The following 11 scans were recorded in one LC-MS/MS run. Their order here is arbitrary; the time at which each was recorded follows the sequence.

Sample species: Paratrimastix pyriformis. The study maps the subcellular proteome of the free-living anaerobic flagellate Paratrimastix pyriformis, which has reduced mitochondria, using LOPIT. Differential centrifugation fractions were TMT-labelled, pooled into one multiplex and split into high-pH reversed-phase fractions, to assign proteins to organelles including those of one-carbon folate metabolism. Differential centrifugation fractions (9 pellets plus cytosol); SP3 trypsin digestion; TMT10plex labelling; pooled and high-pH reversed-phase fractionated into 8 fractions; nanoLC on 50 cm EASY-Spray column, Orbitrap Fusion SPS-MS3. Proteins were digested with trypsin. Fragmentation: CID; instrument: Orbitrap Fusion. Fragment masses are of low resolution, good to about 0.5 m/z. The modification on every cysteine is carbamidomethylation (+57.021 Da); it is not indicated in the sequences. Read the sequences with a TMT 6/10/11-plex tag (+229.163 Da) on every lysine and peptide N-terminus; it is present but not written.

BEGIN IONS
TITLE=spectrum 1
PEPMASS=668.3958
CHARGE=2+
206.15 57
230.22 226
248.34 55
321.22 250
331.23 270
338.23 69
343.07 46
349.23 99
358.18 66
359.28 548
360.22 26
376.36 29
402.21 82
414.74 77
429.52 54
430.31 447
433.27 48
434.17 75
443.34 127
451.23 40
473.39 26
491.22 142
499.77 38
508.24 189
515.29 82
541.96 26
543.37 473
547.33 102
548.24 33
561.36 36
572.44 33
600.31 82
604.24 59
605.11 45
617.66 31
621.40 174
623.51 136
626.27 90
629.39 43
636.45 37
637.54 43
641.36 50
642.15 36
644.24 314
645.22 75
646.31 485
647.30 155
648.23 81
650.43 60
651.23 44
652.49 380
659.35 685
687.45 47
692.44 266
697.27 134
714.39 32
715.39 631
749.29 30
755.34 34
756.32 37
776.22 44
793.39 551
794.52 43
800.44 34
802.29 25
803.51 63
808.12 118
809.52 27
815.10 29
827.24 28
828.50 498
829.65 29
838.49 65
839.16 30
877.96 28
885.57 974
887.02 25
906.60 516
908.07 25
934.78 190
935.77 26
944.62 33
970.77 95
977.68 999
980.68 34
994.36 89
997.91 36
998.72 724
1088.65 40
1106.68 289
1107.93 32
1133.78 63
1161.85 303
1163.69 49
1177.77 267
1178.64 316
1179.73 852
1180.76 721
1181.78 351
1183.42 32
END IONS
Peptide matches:
#1 EALTALGLYR 99%
Peaks accounted for: y(2)+ 338.23, y(3)+ 451.23, y(4)+ 508.24, y(5)+ 621.40, y(6)+ 692.44, y(7)+ 793.39, y(8)+ 906.60, y(9)+ 977.68, b(1)+ 359.28, b(2)+ 430.31, b(3)+ 543.37, b(5)+ 715.39, b(6)+ 828.50, b(7)+ 885.57, b(8)+ 998.72, b(9)+ 1161.85, y(2)-NH3+ 321.22, y(3)-H2O+ 433.27, y(4)-NH3+ 491.22, b(4)-H2O+ 626.27, b(8)-H2O+ 980.68, a(1)+ 331.23, a(2)+ 402.21, a(3)+ 515.29, a(5)+ 687.45, precursor-H2O++ 659.35, b(1)+ isotope 360.22, y(7)+ isotope 794.52, b(6)+ isotope 829.65
tR = 109.7 min

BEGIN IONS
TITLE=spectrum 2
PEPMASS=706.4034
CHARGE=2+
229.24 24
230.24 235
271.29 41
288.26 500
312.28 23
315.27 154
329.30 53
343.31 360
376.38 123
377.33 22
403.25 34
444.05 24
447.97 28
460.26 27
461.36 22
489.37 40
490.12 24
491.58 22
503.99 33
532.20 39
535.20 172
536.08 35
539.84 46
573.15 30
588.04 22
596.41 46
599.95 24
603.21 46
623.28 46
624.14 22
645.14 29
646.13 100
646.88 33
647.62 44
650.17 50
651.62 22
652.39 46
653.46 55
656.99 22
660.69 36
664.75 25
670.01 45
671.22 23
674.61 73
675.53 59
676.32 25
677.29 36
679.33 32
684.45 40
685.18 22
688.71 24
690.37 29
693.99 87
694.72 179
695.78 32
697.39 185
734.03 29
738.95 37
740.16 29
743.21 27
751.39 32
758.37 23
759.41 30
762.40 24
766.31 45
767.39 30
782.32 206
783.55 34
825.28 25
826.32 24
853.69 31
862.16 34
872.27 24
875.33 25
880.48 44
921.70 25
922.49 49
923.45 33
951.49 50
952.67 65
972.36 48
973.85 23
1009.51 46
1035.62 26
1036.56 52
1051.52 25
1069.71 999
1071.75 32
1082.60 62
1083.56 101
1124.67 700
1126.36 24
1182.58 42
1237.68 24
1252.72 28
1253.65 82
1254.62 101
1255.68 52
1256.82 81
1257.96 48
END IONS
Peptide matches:
#1 LPPLTEEDLR 99%
Peaks accounted for: y(2)+ 288.26, y(3)+ 403.25, y(4)+ 532.20, y(6)+ 762.40, y(9)+ 1069.71, y(9)++ 535.20, b(1)+ 343.31, b(5)+ 751.39, b(6)+ 880.48, b(7)+ 1009.51, b(8)+ 1124.67, b(9)+ 1237.68, a(1)+ 315.27, precursor-H2O++ 697.39
tR = 104.8 min

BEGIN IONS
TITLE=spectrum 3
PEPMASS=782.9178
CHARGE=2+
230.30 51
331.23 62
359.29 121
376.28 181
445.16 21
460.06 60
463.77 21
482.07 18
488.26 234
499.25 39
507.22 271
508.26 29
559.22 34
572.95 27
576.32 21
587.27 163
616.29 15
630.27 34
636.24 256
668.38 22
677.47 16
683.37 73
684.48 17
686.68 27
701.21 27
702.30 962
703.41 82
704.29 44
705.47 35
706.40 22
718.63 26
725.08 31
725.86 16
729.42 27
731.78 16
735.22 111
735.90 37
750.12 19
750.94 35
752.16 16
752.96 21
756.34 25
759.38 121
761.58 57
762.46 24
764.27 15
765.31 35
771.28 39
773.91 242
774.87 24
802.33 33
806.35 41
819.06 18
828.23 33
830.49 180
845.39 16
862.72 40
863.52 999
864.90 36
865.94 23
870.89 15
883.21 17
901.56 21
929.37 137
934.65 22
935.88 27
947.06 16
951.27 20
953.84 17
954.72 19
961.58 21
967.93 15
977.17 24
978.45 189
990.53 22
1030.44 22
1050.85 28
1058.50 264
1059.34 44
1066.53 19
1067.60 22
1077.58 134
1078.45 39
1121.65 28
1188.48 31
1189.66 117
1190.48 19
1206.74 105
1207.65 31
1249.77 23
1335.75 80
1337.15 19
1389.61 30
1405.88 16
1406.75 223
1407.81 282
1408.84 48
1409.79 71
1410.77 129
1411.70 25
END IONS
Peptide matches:
#1 EEVDGAVEMK 99%
Peaks accounted for: y(1)+ 376.28, y(2)+ 507.22, y(3)+ 636.24, y(4)+ 735.22, y(5)+ 806.35, y(6)+ 863.52, y(7)+ 978.45, y(8)+ 1077.58, y(9)+ 1206.74, b(1)+ 359.29, b(2)+ 488.26, b(3)+ 587.27, b(4)+ 702.30, b(5)+ 759.38, b(6)+ 830.49, b(7)+ 929.37, b(8)+ 1058.50, y(7)-NH3+ 961.58, a(1)+ 331.23, a(3)+ 559.22, b(9)+ or y(9)-NH3+ 1189.66, precursor-H2O++ 773.91, y(2)+ isotope 508.26, b(4)+ isotope 703.41, b(8)+ isotope 1059.34, y(8)+ isotope 1078.45, y(9)+ isotope 1207.65
tR = 80.5 min

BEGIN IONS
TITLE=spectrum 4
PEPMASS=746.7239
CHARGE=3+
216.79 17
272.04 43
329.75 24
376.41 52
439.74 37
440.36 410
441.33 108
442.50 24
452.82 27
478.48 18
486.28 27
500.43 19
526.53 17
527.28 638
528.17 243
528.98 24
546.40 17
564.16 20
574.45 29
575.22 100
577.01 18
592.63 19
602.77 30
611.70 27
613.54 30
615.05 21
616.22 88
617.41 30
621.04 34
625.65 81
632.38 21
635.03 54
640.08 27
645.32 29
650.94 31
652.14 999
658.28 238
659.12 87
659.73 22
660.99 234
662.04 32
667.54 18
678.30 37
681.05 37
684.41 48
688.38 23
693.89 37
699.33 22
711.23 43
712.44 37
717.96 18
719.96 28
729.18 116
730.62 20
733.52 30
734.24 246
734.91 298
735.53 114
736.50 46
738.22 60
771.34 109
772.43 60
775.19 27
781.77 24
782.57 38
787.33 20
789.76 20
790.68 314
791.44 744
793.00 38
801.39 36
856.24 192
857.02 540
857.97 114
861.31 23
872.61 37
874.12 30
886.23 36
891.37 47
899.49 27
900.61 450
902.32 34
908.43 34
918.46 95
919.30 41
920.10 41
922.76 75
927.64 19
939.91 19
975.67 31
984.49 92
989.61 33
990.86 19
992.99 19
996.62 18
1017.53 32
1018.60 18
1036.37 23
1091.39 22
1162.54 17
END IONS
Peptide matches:
#1 MVLDLTDMTAFLMSPAPR 99%
Peaks accounted for: y(4)+ 440.36, y(5)+ 527.28, y(6)+ 658.28, y(7)+ 771.34, y(8)+ 918.46, b(4)+ 688.38, b(5)+ 801.39, b(7)+ 1017.53, b(9)++ 625.65, b(10)++ 660.99, b(11)++ 734.24, b(12)++ 790.68, b(13)++ 856.24, b(16)++ 984.49, b(9)-H2O++ 616.22, b(10)-H2O++ 652.14, y(4)+ isotope 441.33, y(5)+ isotope 528.17, y(6)+ isotope 659.12, y(7)+ isotope 772.43, y(8)+ isotope 919.30, b(7)+ isotope 1018.60
tR = 186.9 min

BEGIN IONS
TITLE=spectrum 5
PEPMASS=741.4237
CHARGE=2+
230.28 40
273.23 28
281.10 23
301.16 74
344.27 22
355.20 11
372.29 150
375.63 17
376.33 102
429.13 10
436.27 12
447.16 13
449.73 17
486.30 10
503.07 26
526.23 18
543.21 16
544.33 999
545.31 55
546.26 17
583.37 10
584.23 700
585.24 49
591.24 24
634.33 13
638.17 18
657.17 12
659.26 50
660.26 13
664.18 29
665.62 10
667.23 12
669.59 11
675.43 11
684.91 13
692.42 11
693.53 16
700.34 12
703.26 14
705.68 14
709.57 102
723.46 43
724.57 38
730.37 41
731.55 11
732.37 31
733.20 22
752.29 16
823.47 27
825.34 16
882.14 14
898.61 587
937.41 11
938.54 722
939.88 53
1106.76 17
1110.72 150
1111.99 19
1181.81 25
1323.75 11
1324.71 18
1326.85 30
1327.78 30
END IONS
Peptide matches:
#1 AAPDPAADPAK 99%
Peaks accounted for: y(1)+ 376.33, y(3)+ 544.33, y(4)+ 659.26, y(5)+ 730.37, y(7)+ 898.61, y(9)+ 1110.72, y(10)+ 1181.81, y(10)++ 591.24, b(1)+ 301.16, b(2)+ 372.29, b(4)+ 584.23, b(7)+ 823.47, b(8)+ 938.54, a(1)+ 273.23, a(2)+ 344.27, precursor-H2O++ 732.37, y(3)+ isotope 545.31, b(4)+ isotope 585.24, y(4)+ isotope 660.26, y(5)+ isotope 731.55
tR = 63.8 min

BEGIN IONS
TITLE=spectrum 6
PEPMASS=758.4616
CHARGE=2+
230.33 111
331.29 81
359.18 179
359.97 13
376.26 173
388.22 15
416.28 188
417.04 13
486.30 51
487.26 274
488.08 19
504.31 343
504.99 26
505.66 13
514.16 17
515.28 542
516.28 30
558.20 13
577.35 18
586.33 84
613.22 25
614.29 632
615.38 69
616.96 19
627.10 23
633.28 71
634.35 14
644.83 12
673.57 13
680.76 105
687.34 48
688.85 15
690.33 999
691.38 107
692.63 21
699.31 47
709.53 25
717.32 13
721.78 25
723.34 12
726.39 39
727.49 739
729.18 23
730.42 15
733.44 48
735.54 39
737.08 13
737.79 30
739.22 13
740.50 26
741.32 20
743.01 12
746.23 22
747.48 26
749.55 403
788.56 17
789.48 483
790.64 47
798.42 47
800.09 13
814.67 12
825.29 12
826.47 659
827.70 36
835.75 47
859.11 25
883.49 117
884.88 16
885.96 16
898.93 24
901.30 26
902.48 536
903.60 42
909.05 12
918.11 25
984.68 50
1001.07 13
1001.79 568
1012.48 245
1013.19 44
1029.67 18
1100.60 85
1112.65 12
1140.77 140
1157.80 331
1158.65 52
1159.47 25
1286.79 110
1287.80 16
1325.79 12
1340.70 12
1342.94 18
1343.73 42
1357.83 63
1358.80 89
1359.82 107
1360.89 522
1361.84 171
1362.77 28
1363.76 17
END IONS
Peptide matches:
#1 EGVVLVGEQK 99%
Peaks accounted for: y(1)+ 376.26, y(2)+ 504.31, y(3)+ 633.28, y(4)+ 690.33, y(5)+ 789.48, y(6)+ 902.48, y(7)+ 1001.79, y(8)+ 1100.60, y(9)+ 1157.80, b(1)+ 359.18, b(2)+ 416.28, b(3)+ 515.28, b(4)+ 614.29, b(5)+ 727.49, b(6)+ 826.47, b(7)+ 883.49, b(8)+ 1012.48, b(9)+ 1140.77, y(2)-H2O+ 486.30, b(5)-H2O+ 709.53, a(1)+ 331.29, a(4)+ 586.33, a(3)+ or y(2)-NH3+ 487.26, precursor-H2O++ 749.55, b(3)+ isotope 516.28, y(3)+ isotope 634.35, y(4)+ isotope 691.38, y(5)+ isotope 790.64, y(6)+ isotope 903.60, y(9)+ isotope 1158.65
tR = 86.5 min

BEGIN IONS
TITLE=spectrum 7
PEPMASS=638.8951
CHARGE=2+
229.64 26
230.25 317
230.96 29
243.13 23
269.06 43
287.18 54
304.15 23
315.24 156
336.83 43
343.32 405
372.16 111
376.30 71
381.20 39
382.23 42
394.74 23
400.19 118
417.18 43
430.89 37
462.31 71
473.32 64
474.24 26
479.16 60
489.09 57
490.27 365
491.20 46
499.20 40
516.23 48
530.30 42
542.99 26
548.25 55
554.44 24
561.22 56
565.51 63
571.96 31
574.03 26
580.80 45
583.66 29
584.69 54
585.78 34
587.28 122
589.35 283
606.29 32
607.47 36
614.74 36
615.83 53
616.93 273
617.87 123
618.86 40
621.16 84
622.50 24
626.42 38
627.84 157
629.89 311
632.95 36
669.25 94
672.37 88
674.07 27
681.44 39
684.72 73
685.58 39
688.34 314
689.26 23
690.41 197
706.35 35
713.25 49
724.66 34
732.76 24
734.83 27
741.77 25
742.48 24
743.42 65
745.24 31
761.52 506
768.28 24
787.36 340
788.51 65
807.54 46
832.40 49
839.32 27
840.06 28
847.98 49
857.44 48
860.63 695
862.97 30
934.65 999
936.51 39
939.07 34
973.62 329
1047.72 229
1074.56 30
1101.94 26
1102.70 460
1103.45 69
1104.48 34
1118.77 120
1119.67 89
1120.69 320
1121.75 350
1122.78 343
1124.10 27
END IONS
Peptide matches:
#1 LFVTAVLER 99%
Peaks accounted for: y(2)+ 304.15, y(3)+ 417.18, y(4)+ 516.23, y(5)+ 587.28, y(6)+ 688.34, y(7)+ 787.36, y(8)+ 934.65, b(1)+ 343.32, b(2)+ 490.27, b(3)+ 589.35, b(4)+ 690.41, b(5)+ 761.52, b(6)+ 860.63, b(7)+ 973.62, b(8)+ 1102.70, y(3)-NH3+ 400.19, b(4)-H2O+ 672.37, b(5)-H2O+ 743.42, a(1)+ 315.24, a(2)+ 462.31, precursor-H2O++ 629.89, b(2)+ isotope 491.20, y(6)+ isotope 689.26, y(7)+ isotope 788.51
tR = 124.5 min

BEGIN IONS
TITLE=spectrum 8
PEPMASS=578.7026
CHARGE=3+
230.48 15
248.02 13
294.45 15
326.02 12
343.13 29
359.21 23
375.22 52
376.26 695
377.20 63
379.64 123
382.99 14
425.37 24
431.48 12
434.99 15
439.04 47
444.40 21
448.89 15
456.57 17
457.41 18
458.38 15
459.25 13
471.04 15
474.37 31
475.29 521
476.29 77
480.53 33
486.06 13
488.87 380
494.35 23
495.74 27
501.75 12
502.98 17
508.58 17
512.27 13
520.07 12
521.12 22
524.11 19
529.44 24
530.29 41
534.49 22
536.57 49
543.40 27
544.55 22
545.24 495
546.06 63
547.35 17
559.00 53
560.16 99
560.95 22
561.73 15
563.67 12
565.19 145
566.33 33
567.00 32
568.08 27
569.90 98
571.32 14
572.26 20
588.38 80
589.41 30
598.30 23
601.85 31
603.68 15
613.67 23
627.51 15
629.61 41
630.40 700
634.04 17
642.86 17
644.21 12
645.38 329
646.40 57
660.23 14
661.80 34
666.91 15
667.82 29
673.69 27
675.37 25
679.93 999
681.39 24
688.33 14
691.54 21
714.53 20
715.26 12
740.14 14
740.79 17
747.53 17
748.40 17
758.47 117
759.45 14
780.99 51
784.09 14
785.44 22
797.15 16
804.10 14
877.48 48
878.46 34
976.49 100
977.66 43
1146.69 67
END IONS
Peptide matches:
#1 LSIGNYVIGLVK 99%
Peaks accounted for: y(1)+ 376.26, y(2)+ 475.29, y(3)+ 588.38, y(4)+ 645.38, y(5)+ 758.47, y(5)++ 379.64, b(1)+ 343.13, b(3)+ 543.40, b(5)+ 714.53, b(6)+ 877.48, b(7)+ 976.49, b(7)++ 488.87, b(8)++ 545.24, b(9)+ 1146.69, b(10)++ 630.40, b(11)++ 679.93, y(1)-NH3+ 359.21, b(9)-H2O++ or b(9)-NH3++ 565.19, y(1)+ isotope 377.20, y(2)+ isotope 476.29, y(3)+ isotope 589.41, y(4)+ isotope 646.40, y(5)+ isotope 759.45, b(6)+ isotope 878.46, b(7)+ isotope 977.66
tR = 147.6 min

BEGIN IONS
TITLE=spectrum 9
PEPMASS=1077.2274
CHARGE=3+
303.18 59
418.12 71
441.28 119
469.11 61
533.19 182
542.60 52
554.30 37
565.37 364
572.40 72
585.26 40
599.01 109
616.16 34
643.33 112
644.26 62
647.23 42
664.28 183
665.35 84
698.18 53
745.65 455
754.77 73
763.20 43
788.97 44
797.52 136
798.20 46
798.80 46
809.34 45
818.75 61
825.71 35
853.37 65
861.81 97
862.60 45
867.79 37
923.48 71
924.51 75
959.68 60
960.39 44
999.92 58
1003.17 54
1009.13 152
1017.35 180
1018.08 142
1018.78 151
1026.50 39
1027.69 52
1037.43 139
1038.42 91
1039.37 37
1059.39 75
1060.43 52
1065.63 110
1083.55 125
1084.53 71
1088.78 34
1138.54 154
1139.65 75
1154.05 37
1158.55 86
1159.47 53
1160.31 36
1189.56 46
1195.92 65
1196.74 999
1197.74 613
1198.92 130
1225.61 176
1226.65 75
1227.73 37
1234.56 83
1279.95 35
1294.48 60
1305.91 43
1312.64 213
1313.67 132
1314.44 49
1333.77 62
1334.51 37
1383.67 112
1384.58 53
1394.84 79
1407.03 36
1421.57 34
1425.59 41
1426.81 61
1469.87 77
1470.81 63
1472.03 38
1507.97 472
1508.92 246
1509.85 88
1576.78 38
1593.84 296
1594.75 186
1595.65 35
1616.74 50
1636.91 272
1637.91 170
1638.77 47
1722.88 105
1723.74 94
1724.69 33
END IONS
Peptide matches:
#1 VQDAPLTEIPTIEPIASSTNCVVFDGAR 99%
Peaks accounted for: y(3)+ 303.18, y(5)+ 565.37, y(6)+ 664.28, y(8)+ 923.48, y(9)+ 1037.43, y(10)+ 1138.54, y(11)+ 1225.61, y(12)+ 1312.64, y(13)+ 1383.67, y(15)+ 1593.84, y(15)++ 797.52, y(16)+ 1722.88, y(16)++ 861.81, y(19)++ 1017.35, b(3)+ 572.40, b(4)+ 643.33, b(8)+ 1083.55, b(9)+ 1196.74, b(9)++ 599.01, b(11)+ 1394.84, b(12)+ 1507.97, b(13)+ 1636.91, b(16)++ 959.68, b(17)++ 1003.17, b(21)++ 1234.56, y(15)-NH3+ 1576.78, b(3)-H2O+ 554.30, b(8)-H2O+ 1065.63, b(4)+ isotope 644.26, y(6)+ isotope 665.35, y(9)+ isotope 1038.42, b(8)+ isotope 1084.53, y(10)+ isotope 1139.65, b(9)+ isotope 1197.74, y(11)+ isotope 1226.65, y(12)+ isotope 1313.67, y(13)+ isotope 1384.58, b(12)+ isotope 1508.92, y(15)+ isotope 1594.75, b(13)+ isotope 1637.91, y(16)+ isotope 1723.74
tR = 150.5 min

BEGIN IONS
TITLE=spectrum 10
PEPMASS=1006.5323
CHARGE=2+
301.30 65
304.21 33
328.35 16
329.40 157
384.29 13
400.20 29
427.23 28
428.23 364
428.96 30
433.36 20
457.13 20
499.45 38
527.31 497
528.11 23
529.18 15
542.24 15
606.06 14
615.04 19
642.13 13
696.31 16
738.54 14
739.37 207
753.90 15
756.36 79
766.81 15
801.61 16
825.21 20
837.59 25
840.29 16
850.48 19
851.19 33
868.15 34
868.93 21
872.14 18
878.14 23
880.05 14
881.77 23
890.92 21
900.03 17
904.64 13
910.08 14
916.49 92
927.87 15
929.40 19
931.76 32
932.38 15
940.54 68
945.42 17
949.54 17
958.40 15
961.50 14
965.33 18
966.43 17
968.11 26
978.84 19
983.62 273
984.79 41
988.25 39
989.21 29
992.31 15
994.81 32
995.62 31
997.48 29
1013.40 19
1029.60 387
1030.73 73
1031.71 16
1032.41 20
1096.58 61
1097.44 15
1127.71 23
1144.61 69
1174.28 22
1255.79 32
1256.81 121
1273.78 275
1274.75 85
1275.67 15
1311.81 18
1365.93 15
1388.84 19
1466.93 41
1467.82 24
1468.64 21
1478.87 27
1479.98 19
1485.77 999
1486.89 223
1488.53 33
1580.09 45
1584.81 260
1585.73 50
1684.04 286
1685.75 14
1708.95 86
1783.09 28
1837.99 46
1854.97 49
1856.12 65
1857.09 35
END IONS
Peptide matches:
#1 VVVPDEDICPLIEER 99%
Peaks accounted for: y(2)+ 304.21, y(3)+ 433.36, y(6)+ 756.36, y(7)+ 916.49, y(8)+ 1029.60, y(9)+ 1144.61, y(10)+ 1273.78, y(12)+ 1485.77, y(13)+ 1584.81, y(14)+ 1684.04, b(1)+ 329.40, b(2)+ 428.23, b(3)+ 527.31, b(5)+ 739.37, b(7)+ 983.62, b(8)+ 1096.58, b(9)+ 1256.81, b(11)+ 1466.93, b(12)+ 1580.09, b(13)+ 1708.95, b(14)+ 1837.99, y(9)-NH3+ 1127.71, y(10)-H2O+ 1255.79, a(1)+ 301.30, a(3)+ 499.45, precursor-H2O++ 997.48, b(3)+ isotope 528.11, b(7)+ isotope 984.79, y(8)+ isotope 1030.73, b(8)+ isotope 1097.44, y(10)+ isotope 1274.75, y(12)+ isotope 1486.89, y(13)+ isotope 1585.73
tR = 127.1 min

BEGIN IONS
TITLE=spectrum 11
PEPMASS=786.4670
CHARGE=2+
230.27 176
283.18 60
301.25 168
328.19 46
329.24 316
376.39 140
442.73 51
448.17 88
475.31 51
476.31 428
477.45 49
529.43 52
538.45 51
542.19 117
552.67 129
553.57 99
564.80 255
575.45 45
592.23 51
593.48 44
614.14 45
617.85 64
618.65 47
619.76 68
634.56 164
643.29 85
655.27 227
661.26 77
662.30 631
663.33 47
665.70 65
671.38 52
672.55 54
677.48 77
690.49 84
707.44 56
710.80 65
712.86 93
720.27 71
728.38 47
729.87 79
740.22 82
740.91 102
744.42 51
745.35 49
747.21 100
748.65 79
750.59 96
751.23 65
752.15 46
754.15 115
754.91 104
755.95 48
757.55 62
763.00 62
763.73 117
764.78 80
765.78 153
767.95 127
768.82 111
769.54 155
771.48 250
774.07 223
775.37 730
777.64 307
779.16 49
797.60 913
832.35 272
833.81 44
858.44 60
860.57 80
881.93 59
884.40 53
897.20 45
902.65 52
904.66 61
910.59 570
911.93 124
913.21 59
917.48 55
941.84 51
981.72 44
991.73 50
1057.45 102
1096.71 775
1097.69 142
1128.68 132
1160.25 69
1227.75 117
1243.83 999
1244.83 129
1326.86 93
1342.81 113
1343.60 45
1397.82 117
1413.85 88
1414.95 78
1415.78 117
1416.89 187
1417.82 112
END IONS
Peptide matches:
#1 VFWLGPQAVVAR 99%
Peaks accounted for: y(6)+ 643.29, y(7)+ 740.22, y(8)+ 797.60, y(9)+ 910.59, y(10)+ 1096.71, y(11)+ 1243.83, b(1)+ 329.24, b(2)+ 476.31, b(3)+ 662.30, b(4)+ 775.37, b(5)+ 832.35, b(7)+ 1057.45, b(8)+ 1128.68, b(9)+ 1227.75, b(10)+ 1326.86, b(11)+ 1397.82, y(3)-NH3+ 328.19, b(4)-H2O+ 757.55, a(1)+ 301.25, a(2)+ 448.17, a(3)+ 634.56, precursor-H2O++ 777.64, b(2)+ isotope 477.45, b(3)+ isotope 663.33, y(10)+ isotope 1097.69, y(11)+ isotope 1244.83
tR = 133.0 min